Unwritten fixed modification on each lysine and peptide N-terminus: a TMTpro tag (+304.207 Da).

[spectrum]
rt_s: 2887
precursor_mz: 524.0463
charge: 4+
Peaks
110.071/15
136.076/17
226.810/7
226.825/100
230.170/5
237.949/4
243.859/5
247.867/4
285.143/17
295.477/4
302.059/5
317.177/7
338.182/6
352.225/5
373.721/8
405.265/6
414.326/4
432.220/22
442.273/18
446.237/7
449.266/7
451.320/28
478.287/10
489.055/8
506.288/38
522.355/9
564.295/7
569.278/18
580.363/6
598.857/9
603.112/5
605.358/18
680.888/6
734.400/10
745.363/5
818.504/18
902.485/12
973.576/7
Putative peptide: SGGVEYIQHPQAAK - 0.99
Modifications: only the fixed ones; Precursor mass error: -0.1 ppm; Share of listed intensity explained: 37%; Cleavages seen: 9 of 13; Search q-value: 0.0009; Protein: Outer membrane protein beta-barrel domain-containing protein (Bd0486, Q6MQI0); Taxon: Bdellovibrio bacteriovorus; Residues whose order the peaks leave open: S1-G2, I7-Q8, P10-A12
Ion assignments: 451.320 is y1, 522.355 is y2, 818.504 is y5, 478.287 is y6++, 598.857 is y8++, 449.266 is b2, 506.288 is b3, 605.358 is b4, 734.400 is b5, 110.071 is H immonium, 136.076 is Y immonium

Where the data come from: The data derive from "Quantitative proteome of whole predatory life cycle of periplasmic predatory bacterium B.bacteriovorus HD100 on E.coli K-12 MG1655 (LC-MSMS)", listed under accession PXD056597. Sampled organism(s): Bdellovibrio bacteriovorus HD100. Proteins were digested with trypsin. Analysis was carried out on Orbitrap Fusion Lumos.